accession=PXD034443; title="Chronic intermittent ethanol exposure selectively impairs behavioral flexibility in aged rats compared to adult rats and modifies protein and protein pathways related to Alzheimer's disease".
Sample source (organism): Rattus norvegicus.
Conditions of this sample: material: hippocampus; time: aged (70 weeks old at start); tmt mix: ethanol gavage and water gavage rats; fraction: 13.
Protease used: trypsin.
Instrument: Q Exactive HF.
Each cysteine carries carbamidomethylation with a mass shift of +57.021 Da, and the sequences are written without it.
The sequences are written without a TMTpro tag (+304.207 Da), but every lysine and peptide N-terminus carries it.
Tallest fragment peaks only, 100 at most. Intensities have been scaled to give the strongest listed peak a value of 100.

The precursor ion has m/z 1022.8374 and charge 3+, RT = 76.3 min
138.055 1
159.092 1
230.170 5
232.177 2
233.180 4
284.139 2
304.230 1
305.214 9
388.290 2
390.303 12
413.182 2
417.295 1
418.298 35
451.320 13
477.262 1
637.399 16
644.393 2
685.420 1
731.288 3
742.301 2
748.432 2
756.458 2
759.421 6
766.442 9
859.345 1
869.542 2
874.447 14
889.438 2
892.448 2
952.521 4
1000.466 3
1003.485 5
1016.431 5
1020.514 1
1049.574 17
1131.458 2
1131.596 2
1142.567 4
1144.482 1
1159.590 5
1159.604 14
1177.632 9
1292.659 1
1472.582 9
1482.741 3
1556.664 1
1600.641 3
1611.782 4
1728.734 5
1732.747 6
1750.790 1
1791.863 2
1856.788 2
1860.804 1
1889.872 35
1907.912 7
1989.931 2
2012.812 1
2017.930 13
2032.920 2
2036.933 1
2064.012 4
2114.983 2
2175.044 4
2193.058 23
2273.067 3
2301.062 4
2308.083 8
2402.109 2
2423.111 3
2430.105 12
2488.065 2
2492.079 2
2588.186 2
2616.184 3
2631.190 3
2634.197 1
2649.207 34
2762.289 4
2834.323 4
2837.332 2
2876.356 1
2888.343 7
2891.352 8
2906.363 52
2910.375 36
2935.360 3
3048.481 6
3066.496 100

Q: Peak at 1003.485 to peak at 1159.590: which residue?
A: The residue mass of arginine (R) is 156.101, which matches the gap of 156.105.

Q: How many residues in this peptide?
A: The peptide is 19 residues long.

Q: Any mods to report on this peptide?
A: No modifications to list.

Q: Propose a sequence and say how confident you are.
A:
1) LPEDDERPPEEYDQPWEWK (prob. 99%)

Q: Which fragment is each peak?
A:
- 159.092: W immonium
- 284.139: int PW
- 305.214: tag ion
- 390.303: a1
- 413.182: int PWE
- 418.298: b1
- 451.320: y1
- 637.399: y2
- 644.393: b3
- 731.288: int PPEEYD
- 742.301: int PEDDER
- 748.432: y3-H2O
- 759.421: b4
- 766.442: y3
- 874.447: b5
- 952.521: y4
- 1000.466: b14-H2O^2
- 1003.485: b6
- 1049.574: y5
- 1131.596: a7
- 1142.567: b7-NH3
- 1159.590: b7
- 1177.632: y6
- 1292.659: y7
- 1482.741: b10
- 1611.782: b11
- 1889.872: b13
- 1907.912: y12
- 1989.931: a14
- 2017.930: b14
- 2064.012: y13
- 2114.983: b15
- 2175.044: y14-H2O
- 2193.058: y14
- 2273.067: a16
- 2301.062: b16
- 2308.083: y15
- 2402.109: a17
- 2423.111: y16
- 2430.105: b17
- 2588.186: a18
- 2616.184: b18
- 2631.190: y18-H2O
- 2649.207: y18
- 3066.496: precursor